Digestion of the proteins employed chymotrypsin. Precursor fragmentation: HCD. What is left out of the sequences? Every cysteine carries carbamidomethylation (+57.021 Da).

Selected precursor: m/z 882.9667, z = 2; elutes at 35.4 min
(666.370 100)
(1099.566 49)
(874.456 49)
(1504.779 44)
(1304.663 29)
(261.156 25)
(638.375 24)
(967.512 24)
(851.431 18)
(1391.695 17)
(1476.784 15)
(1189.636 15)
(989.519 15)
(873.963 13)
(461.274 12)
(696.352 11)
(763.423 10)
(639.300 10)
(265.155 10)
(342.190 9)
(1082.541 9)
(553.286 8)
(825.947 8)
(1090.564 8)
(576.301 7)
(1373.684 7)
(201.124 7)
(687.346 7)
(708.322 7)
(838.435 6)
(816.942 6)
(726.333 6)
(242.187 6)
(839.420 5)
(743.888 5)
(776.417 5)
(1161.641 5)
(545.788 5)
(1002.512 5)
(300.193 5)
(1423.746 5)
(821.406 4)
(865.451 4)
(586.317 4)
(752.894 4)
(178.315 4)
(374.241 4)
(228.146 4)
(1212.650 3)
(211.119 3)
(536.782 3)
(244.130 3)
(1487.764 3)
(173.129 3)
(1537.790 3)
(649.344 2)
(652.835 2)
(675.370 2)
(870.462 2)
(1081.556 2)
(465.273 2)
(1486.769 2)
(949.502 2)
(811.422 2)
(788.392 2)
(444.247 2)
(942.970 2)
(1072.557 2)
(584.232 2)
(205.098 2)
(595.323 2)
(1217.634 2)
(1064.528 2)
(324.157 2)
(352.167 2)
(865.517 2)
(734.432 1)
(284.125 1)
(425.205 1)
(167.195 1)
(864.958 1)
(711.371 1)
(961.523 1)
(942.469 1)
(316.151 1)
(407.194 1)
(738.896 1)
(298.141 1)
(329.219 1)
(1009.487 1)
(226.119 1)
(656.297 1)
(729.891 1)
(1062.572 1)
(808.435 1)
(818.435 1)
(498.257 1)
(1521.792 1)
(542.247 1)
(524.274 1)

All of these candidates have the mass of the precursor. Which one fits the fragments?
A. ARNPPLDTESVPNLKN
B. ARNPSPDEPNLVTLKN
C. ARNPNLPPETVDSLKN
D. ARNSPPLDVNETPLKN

Choose C, ARNPNLPPETVDSLKN. Matched b and y ions by option: 12 for A, 11 for B, 28 for C and 13 for D.

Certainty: 99%
Fragment assignments: 261.156: y2+; 374.241: y3+; 461.274: y4+; 576.301: y5+; 675.370: y6+; 776.417: y7+; 1002.512: y9+; 1099.566: y10+; 1212.650: y11+; 1423.746: y13+; 1537.790: y14+; 228.146: b2+; 342.190: b3+; 553.286: b5+; 666.370: b6+; 763.423: b7+; 989.519: b9+; 1090.564: b10+; 545.788: b10++; 1189.636: b11+; 595.323: b11++; 1304.663: b12+; 652.835: b12++; 1391.695: b13+; 696.352: b13++; 1504.779: b14+; 752.894: b14++; 816.942: b15++; 244.130: y2-NH3+; 444.247: y4-NH3+; 1081.556: y10-H2O+; 1082.541: y10-NH3+; 211.119: b2-NH3+; 649.344: b6-NH3+; 1072.557: b10-H2O+; 536.782: b10-H2O++; 586.317: b11-H2O++; 1373.684: b13-H2O+; 687.346: b13-H2O++; 1486.769: b14-H2O+; 1487.764: b14-NH3+; 743.888: b14-H2O++; 808.435: b15-NH3++; 638.375: a6+; 961.523: a9+; 1062.572: a10+; 1161.641: a11+; 1476.784: a14+; 873.963: precursor-H2O++; 874.456: precursor-NH3++; 173.129: int. TV-CO; 201.124: int. TV; 242.187: int. LK; 298.141: int. TVD-H2O; 316.151: int. TVD; 324.157: int. PPE; 329.219: int. SLK; 425.205: int. PPET; 524.274: int. PPETV; 542.247: int. PETVD; 639.300: int. PPETVD